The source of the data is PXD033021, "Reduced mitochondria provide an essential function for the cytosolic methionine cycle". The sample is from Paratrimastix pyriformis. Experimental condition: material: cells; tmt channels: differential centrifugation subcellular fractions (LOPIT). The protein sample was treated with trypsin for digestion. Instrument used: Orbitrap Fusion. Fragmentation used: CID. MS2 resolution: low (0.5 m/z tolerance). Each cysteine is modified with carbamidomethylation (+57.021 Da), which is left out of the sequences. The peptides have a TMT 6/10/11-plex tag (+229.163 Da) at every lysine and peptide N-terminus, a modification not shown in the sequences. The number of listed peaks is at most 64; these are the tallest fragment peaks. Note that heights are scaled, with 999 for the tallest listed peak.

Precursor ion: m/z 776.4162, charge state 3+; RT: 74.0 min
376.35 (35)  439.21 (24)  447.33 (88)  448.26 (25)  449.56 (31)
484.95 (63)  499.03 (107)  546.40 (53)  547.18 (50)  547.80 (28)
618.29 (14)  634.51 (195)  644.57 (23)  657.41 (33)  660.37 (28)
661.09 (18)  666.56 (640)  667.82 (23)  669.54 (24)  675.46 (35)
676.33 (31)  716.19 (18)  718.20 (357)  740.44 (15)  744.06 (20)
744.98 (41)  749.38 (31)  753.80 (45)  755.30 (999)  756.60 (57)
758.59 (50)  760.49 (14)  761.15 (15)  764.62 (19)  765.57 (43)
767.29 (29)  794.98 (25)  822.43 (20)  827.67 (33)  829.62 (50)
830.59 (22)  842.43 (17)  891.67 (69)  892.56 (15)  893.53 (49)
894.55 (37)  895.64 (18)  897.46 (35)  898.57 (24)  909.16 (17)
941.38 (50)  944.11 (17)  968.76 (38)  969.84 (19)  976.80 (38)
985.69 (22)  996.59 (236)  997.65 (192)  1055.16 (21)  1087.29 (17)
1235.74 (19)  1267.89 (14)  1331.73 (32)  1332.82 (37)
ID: EREPGVVPPEDAM[Oxidation]EVAK
Conf.: 99%
Modifications: oxidation on M13; Formula: C95[13C]8H169N23[15N]2O33S; Calculated monoisotopic mass: 2326.2244 Da; Matched intensity: 46%; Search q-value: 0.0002; Protein match: Actin-related protein 3 (PAPYR_697, A0ABQ8UU89)
Annotation:
376.35  y1
447.33  y2
448.26  y2 isotope
499.03  b7^2
546.40  y3
660.37  b10^2
666.56  y10^2
675.46  y4
718.20  b11^2
765.57  y12^2
822.43  y5
891.67  b14^2
893.53  y6
897.46  b6
898.57  b6 isotope
996.59  b7
997.65  b7 isotope
1331.73  y10